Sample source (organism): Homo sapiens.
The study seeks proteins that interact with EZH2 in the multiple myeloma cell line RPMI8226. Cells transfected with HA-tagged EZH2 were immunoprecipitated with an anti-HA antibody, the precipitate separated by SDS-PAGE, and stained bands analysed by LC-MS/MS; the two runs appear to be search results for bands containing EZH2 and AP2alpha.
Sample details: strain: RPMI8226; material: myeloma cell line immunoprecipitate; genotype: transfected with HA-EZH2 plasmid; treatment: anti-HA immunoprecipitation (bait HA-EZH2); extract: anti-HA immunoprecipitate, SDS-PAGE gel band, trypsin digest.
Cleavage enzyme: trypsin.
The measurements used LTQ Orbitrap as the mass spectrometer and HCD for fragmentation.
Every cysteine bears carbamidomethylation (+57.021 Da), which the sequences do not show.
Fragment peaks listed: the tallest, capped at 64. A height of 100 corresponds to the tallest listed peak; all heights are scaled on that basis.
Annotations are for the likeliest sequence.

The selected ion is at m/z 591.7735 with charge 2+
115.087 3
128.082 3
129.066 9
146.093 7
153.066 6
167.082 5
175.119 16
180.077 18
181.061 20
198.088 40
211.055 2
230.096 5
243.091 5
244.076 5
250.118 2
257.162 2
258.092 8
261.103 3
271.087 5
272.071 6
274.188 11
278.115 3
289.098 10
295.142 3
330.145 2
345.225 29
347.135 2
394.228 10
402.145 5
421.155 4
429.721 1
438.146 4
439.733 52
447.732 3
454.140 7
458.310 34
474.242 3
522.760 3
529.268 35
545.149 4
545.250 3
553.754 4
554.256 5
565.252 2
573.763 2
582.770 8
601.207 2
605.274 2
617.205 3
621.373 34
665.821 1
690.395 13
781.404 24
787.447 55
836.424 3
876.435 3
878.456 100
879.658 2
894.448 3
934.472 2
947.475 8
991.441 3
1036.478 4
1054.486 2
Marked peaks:
mz,ion
175.119,y1
257.162,y2-NH3
261.103,a2
271.087,b2-H2O
272.071,b2-NH3
274.188,y2
289.098,b2
345.225,y3
402.145,b3
447.732,y7^2
458.310,y4
545.149,b4-NH3
582.770,p-H2O^2
621.373,y5
781.404,y6
894.448,y7
1054.486,y8
Rank 1: QCP[Oxidation]CYLAVR
Assignment confidence: 90%
Not ruled out: none found
Modifications: oxidation on P3; Calculated mass: 1181.5321 Da; Error: +0.3 ppm; Share of listed intensity explained: 29%; Measured neutral mass: 1181.532 Da; Order not shown by the fragments: none